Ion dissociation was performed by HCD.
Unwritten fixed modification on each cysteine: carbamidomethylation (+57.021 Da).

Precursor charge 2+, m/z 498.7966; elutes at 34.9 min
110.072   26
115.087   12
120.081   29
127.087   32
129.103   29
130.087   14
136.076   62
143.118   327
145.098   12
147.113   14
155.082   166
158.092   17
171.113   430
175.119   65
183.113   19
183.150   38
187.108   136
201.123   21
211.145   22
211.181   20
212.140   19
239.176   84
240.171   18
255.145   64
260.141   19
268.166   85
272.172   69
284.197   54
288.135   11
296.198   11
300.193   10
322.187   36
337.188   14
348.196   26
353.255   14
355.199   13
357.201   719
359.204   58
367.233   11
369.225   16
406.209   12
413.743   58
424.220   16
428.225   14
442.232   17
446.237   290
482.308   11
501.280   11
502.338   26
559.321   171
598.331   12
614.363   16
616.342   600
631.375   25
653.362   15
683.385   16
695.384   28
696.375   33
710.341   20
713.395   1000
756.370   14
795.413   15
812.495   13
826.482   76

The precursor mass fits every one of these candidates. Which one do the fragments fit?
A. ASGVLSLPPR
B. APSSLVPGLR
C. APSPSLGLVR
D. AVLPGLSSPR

Answer: D
Tally of matched b and y ions: 4 for A, 1 for B, 1 for C and 12 for D.

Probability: 99%
Ions assigned: 127.087 = int. PG-CO | 143.118 = a2 | 155.082 = int. PG | 158.092 = y1-NH3 | 171.113 = b2 | 175.119 = y1 | 183.113 = int. LS-H2O | 183.150 = int. LP-CO | 201.123 = int. LS | 211.145 = int. LP | 255.145 = y2-NH3 | 268.166 = int. LPG | 272.172 = y2 | 284.197 = b3 | 348.196 = y7-H2O^2 | 355.199 = int. PGLS | 357.201 = y7^2 | 359.204 = y3 | 367.233 = int. VLPG | 413.743 = y8^2 | 428.225 = y4-H2O | 442.232 = int. PGLSS | 446.237 = y4 | 559.321 = y5 | 598.331 = y6-H2O | 616.342 = y6 | 695.384 = y7-H2O | 696.375 = y7-NH3 | 713.395 = y7 | 826.482 = y8